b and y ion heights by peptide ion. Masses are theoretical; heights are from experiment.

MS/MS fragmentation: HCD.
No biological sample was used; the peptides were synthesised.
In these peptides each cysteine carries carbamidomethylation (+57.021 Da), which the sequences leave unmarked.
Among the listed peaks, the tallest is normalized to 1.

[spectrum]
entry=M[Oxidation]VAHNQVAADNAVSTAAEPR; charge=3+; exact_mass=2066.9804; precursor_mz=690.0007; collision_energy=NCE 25
mz;Int.;label
272.172;0.14;y2
349.158;0.02;b6^2
398.692;0.05;b7^2
401.214;0.05;y3
415.722;0.02;y8^2
434.211;0.07;b8^2
469.729;0.06;b9^2
472.251;0.15;y4
527.243;0.09;b10^2
543.289;0.12;y5
584.264;0.21;b11^2
619.783;1.00;b12^2
644.336;0.14;y6
669.317;0.12;b13^2
697.309;0.03;b6
712.833;0.04;b14^2
731.368;0.62;y7
796.377;0.10;b7
830.437;0.31;y8
834.394;0.02;b17^2
867.414;0.08;b8
901.474;0.06;y9
938.451;0.06;b9
1015.517;0.03;y10
1053.478;0.04;b10
1130.544;0.02;y11
1167.521;0.02;b11
1201.581;0.02;y12
1238.558;0.06;b12
1337.627;0.02;b13

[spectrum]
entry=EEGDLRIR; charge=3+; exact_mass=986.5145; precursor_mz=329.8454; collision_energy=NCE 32
mz;Int.;label
175.119;0.24;y1
222.656;0.03;y3^2
279.198;1.00;y4^2
288.203;0.19;y2
336.711;0.05;y5^2
365.222;0.27;y6^2
429.743;0.06;y7^2

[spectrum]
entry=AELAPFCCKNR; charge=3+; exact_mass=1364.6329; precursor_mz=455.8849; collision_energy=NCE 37
mz;Int.;label
175.119;0.20;y1
201.087;0.67;b2
289.162;0.13;y2
314.171;0.09;b3
369.163;0.24;y5^2
417.257;0.13;y3
442.697;0.46;y6^2
491.223;0.90;y7^2
526.742;0.12;y8^2
577.287;0.41;y4
737.318;1.00;y5
884.387;0.80;y6
981.439;0.33;y7
1052.476;0.03;y8

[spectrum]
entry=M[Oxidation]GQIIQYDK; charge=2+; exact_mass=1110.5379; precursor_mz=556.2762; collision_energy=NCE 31
mz;Int.;label
147.113;0.48;y1
205.064;0.36;b2
262.140;0.54;y2
333.123;0.77;b3
425.203;1.00;y3
446.207;0.27;b4
553.262;0.66;y4
559.291;0.05;b5
666.346;0.88;y5
779.430;0.74;y6
907.488;0.09;y7
964.510;0.26;y8

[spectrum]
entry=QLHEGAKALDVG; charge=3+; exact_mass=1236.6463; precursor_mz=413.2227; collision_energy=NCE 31
mz;Int.;label
175.108;0.96;y2
242.150;0.26;b2
379.209;0.65;b3
382.706;0.17;b7^2
418.225;0.43;b8^2
474.256;0.09;y5
474.767;0.39;b9^2
498.759;0.26;y10^2
508.251;0.26;b4
532.280;1.00;b10^2
565.273;0.13;b5
602.351;0.04;y6
636.310;1.00;b6
764.405;0.17;b7
835.442;0.26;b8
948.526;0.09;b9
1063.553;0.04;b10

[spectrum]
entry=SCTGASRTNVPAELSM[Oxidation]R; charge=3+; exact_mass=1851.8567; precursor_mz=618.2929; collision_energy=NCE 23
mz;Int.;label
248.070;0.28;b2
349.118;0.06;b3
409.186;0.04;y3
410.205;0.81;y7^2
459.739;0.02;y8^2
468.204;0.11;b9^2
477.176;0.01;b5
517.738;0.34;b10^2
522.270;0.05;y4
566.264;0.04;b11^2
601.783;0.02;b12^2
645.335;0.03;y11^2
651.313;0.06;y5
666.304;0.02;b13^2
688.851;0.09;y12^2
720.309;0.02;b7
722.350;0.06;y6
724.370;0.06;y13^2
752.880;0.41;y14^2
803.404;1.00;y15^2
819.403;0.62;y7
935.400;0.07;b9
1034.468;0.29;b10

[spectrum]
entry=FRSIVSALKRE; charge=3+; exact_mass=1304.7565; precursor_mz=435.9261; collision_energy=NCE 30
mz;Int.;label
148.060;0.13;y1
252.650;0.04;b4^2
273.174;0.22;y4^2
302.184;0.02;b5^2
304.162;0.09;y2
308.692;0.16;y5^2
345.700;0.07;b6^2
352.208;0.33;y6^2
381.219;0.05;b7^2
391.209;0.13;b3
401.743;0.05;y7^2
432.257;0.62;y3
501.808;0.05;b9^2
504.293;1.00;b4
545.341;0.58;y4
579.859;0.02;b10^2
603.361;0.33;b5
616.378;0.42;y5
690.393;0.18;b6
703.410;0.87;y6
761.430;0.22;b7
802.478;0.05;y7
874.515;0.02;b8

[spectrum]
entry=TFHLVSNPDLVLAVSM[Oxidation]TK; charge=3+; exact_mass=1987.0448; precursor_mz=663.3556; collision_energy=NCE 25
mz;Int.;label
147.113;0.02;y1
248.160;0.05;y2
383.212;0.08;y7^2
386.182;0.04;b3
395.196;0.11;y3
432.747;0.02;y8^2
448.735;0.02;b8^2
482.228;0.32;y4
499.266;0.05;b4
506.248;0.51;b9^2
562.790;0.59;b10^2
581.296;0.59;y5
595.328;0.08;y11^2
598.335;0.17;b5
612.325;0.43;b11^2
652.333;0.96;y6
668.867;0.18;b12^2
685.367;0.02;b6
695.866;0.04;y13^2
704.385;0.08;b13^2
765.417;1.00;y7
799.410;0.23;b7
864.486;0.28;y8
977.570;0.08;y9
1011.489;0.43;b9
1124.573;0.37;b10
1223.642;0.23;b11

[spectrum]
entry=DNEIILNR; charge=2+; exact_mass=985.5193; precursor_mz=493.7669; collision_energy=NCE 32
mz;Int.;label
175.119;0.13;y1
230.077;0.41;b2
289.162;0.11;y2
359.120;0.32;b3
402.246;0.40;y3
472.204;0.04;b4
515.330;1.00;y4
628.414;0.49;y5
757.457;0.27;y6

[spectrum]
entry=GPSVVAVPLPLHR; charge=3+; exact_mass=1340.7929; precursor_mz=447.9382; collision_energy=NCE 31
mz;Int.;label
155.081;0.09;b2
175.119;0.08;y1
242.114;0.07;b3
261.661;0.22;y4^2
312.178;0.07;y2
318.203;0.02;y5^2
341.182;0.03;b4
366.729;0.15;y6^2
416.264;0.03;y7^2
425.262;0.07;y3
440.250;0.03;b5
511.287;0.11;b6
522.315;1.00;y4
610.356;0.14;b7
635.399;0.07;y5
707.409;0.02;b8
732.452;0.57;y6
831.520;0.03;y7
902.557;0.04;y8

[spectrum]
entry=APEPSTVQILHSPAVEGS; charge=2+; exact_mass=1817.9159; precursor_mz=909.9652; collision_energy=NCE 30
mz;Int.;label
106.050;0.10;y1
163.071;0.07;y2
169.097;1.00;b2
292.114;0.19;y3
298.140;0.95;b3
391.182;0.14;y4
395.193;0.06;b4
559.272;0.69;y6
569.299;0.04;y11^2
587.317;0.13;b11^2
630.833;0.26;b12^2
646.304;0.36;y7
679.359;0.19;b13^2
682.341;0.14;b7
714.878;0.38;b14^2
761.399;0.26;y15^2
764.412;0.17;b15^2
783.363;0.38;y8
810.399;0.11;b8
828.933;0.25;b16^2
857.444;0.05;b17^2
874.447;0.11;y17^2
896.447;0.25;y9
923.483;0.13;b9
1009.531;0.15;y10
1036.567;0.08;b10
1137.590;0.20;y11
1173.626;0.20;b11
1236.658;0.14;y12
1260.658;0.31;b12
1337.706;0.06;y13
1424.738;0.08;y14
1428.748;0.06;b14
1521.791;0.35;y15
1527.817;0.06;b15
1650.833;0.06;y16

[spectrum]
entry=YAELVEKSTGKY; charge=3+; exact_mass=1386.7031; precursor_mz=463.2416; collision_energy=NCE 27
mz;Int.;label
182.081;0.30;y1
235.108;0.25;b2
310.176;0.02;y2
342.190;0.03;y6^2
364.150;0.07;b3
367.198;0.03;y3
406.711;0.02;y7^2
456.245;0.15;y8^2
468.245;0.03;y4
477.234;0.05;b4
512.787;0.25;y9^2
555.277;0.12;y5
576.303;0.02;b5
577.309;0.76;y10^2
603.822;0.06;b11^2
612.827;1.00;y11^2
683.372;0.08;y6
812.415;0.19;y7
911.483;0.11;y8
1024.567;0.03;y9

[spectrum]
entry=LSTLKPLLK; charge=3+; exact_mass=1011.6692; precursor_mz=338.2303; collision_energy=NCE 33
mz;Int.;label
147.113;0.61;y1
187.144;0.40;y3^2
201.123;0.26;b2
235.670;0.05;y4^2
260.197;0.47;y2
356.260;0.04;y6^2
373.281;0.15;y3
406.784;0.04;y7^2
450.300;0.06;y8^2
470.334;1.00;y4
598.429;0.35;y5
640.403;0.11;b6
711.513;0.17;y6
753.487;0.03;b7
812.560;0.03;y7

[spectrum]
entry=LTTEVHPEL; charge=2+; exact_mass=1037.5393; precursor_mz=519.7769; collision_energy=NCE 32
mz;Int.;label
132.102;0.05;y1
215.139;0.36;b2
261.145;0.02;y2
358.197;0.66;y3
362.187;0.01;y6^2
412.711;0.04;y7^2
445.229;0.37;b4
495.256;0.28;y4
594.325;0.21;y5
681.357;0.02;b6
723.367;0.22;y6
778.409;0.02;b7
824.415;1.00;y7
907.452;0.06;b8
925.463;0.53;y8